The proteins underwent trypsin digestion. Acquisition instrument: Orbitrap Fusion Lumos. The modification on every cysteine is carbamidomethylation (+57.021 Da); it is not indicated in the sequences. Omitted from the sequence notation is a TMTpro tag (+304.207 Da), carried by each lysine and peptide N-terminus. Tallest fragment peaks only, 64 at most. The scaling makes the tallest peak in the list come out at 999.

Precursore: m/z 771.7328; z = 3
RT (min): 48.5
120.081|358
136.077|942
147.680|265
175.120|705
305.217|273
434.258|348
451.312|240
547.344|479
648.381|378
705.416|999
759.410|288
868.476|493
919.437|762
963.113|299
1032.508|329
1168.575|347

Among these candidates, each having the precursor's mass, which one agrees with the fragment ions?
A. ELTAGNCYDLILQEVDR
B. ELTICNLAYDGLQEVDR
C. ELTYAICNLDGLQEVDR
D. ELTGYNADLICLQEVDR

Candidate D. Matched fragment ions of the b and y series: 5 for A, 5 for B, 5 for C and 10 for D.

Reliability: high, 99%
Peak assignments: 705.416: b4 | 136.077: immonium Y | 919.437: y7 | 175.120: y1 | 868.476: b5 | 547.344: b2 | 648.381: b3 | 434.258: b1 | 1168.575: b8 | 1032.508: y8 | 759.410: y6 | 305.217: tag ion